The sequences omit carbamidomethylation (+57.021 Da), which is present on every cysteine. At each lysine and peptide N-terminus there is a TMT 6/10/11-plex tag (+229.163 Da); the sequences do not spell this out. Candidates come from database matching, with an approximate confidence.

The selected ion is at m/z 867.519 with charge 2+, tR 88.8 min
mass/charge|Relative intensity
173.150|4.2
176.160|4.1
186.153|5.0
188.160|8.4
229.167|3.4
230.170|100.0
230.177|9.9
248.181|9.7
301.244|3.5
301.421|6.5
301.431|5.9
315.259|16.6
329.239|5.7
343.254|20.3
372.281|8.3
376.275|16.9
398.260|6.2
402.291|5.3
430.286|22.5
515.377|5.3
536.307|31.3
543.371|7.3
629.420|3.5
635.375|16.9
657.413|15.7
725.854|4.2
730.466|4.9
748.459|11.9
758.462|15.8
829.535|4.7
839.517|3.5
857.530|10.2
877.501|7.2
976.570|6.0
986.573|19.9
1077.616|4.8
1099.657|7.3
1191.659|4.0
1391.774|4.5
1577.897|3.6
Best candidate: LSLNTVELVCK, firm
Molecular formula: C71[13C]8H138N16[15N]2O22S
Share of listed intensity explained: 81%
Bond coverage: 10 of 10
Protein match: Netrin receptor UNC5C (Unc5c, O08747)
Protein's organism: Mus musculus
Stretches of unproven order: none
Fragment assignments: 230.170 whole tag, 315.259 a1, 343.254 b1, 376.275 y1, 402.291 a2, 430.286 b2, 515.377 a3, 536.307 y2, 543.371 b3, 629.420 a4, 635.375 y3, 657.413 b4, 730.466 a5, 748.459 y4, 758.462 b5, 829.535 a6, 839.517 b6-H2O, 857.530 b6, 877.501 y5, 976.570 y6, 986.573 b7, 1077.616 y7, 1099.657 b8, 1191.659 y8, 1391.774 y10

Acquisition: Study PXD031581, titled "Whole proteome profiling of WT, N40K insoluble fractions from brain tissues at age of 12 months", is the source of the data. Sample source (organism): Mus musculus. Sample details: run type: fraction series; material: hippocampus; time: 12 months of age; extract: RIPA-insoluble fraction (8 M urea, 2% SDS); tmt mix: wild type and N40K transgenic; fraction: 25. The enzyme used for digestion was trypsin. How were the spectra acquired? On Q Exactive HF, using HCD.